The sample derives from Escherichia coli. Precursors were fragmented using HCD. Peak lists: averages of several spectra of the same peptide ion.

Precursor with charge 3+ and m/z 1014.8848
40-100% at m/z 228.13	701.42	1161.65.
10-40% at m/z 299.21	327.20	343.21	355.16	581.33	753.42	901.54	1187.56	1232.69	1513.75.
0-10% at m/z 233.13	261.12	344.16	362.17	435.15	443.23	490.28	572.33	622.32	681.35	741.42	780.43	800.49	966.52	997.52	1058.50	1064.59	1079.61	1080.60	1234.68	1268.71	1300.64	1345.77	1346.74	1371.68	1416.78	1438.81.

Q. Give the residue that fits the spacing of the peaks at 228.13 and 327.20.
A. That is a gap of 99.07, so it matches valine (V) (residue mass 99.07).

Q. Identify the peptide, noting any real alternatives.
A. GVAVPEQVSVIGFDDIAIAPYTVPALSSVK [99%]

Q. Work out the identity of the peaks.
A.
701.42 y7
800.49 y8
901.54 y9
1064.59 y10
1161.65 y11
581.33 y11++
1232.69 y12
1345.77 y13
1416.78 y14
228.13 b3
327.20 b4
681.35 b7
780.43 b8
966.52 b10
1079.61 b11
1513.75 b15
572.33 y11-H2O++
299.21 a4
233.13 int(PY-CO)
261.12 int(PY)
344.16 int(PYT-H2O)
355.16 int(PEQ)
362.17 int(PYT)
435.15 int(GFDD)
1080.60 b11 M+1

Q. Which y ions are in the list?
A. y7, y8, y9, y10, y11, y12, y13 and y14.

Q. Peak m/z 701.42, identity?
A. The peak at m/z 701.42 is the ion y7, which here means the last 7 residues (PALSSVK), charge 1+.